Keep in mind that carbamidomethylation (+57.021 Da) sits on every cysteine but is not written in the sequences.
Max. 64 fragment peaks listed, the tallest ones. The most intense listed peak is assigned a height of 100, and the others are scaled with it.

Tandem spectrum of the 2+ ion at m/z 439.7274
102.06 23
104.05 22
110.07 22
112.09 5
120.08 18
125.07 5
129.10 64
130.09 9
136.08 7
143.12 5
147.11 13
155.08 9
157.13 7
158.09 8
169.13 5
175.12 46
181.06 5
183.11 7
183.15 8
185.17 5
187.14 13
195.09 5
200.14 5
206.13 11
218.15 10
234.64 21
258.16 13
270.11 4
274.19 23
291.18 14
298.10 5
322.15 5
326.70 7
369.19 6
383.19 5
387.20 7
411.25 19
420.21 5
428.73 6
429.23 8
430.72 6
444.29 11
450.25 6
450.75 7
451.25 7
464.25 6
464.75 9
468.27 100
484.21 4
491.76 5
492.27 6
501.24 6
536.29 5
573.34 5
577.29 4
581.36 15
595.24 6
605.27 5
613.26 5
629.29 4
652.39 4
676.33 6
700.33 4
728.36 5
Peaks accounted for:
175.12 y1
274.19 y2
411.25 y3
468.27 y4
234.64 y4(2+)
581.36 y5
291.18 y5(2+)
652.39 y6
326.70 y6(2+)
298.10 b3
605.27 b6
158.09 y1-NH3
270.11 a3
430.72 prec-H2O(2+)
195.09 int GH
110.07 imm(H)
112.09 imm(R-NH3)
Plausible peptides:
#1 (-17.03)-QDALGHVR [99%]
Modified residues: cyclisation to pyroglutamate on the N-terminus
Formula: C37H59N13O12
Monoisotopic mass: 877.4406 Da
Cleavages seen: 6 of 7
From protein: 1-acyl-sn-glycerol-3-phosphate acyltransferase epsilon (Agpat5, Q9D1E8)
Protein positions: 109-116
Neutral mass: 877.440 Da
Stretches of unproven order: Q1-D2

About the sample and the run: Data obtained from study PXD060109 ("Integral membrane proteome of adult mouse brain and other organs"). Organism(s): Mus musculus. Conditions of this sample: genotype: wild type; material: heart; extract: integral membrane fraction (carbonate-extracted); time: adult. Cleaved with trypsin.